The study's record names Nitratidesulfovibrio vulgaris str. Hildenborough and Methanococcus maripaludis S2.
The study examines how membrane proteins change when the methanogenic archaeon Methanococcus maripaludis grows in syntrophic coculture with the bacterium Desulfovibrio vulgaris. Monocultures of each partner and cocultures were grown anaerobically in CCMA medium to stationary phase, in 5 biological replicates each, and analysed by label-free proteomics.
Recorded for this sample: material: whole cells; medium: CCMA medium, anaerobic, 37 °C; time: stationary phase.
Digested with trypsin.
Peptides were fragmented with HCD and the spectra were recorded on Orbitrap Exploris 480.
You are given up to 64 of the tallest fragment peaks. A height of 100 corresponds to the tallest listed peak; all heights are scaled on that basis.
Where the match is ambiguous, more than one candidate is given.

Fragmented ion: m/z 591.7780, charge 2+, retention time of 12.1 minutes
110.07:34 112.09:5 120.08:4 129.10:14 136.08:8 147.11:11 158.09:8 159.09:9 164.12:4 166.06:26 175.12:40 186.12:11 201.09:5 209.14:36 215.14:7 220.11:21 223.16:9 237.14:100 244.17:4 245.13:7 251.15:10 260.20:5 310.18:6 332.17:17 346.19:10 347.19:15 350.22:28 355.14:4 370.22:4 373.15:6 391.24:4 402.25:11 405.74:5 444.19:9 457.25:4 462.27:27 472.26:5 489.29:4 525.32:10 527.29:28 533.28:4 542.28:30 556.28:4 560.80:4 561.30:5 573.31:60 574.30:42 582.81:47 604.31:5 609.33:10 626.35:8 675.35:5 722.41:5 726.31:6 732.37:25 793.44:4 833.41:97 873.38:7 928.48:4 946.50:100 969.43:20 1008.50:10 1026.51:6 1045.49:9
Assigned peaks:
- y1, 147.11
- y2, 310.18
- y3, 457.25
- y9, 1045.49
- b2, 237.14
- b7, 726.31
- b8, 873.38
- y1-H2O, 129.10
- a2, 209.14
- H immonium, 110.07
- F immonium, 120.08
- Y immonium, 136.08
Proposed sequence: HVSEGSEFYK
Probability: 99%
Modifications: none
Formula: C53H75N13O18
Theoretical neutral mass: 1181.5353 Da
Precursor mass error: +5.2 ppm
Bond coverage: 5 of 9
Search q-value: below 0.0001
Organism: Methanococcus maripaludis
Observed mass: 1181.541 Da
Residues the ladder does not order: S3-E7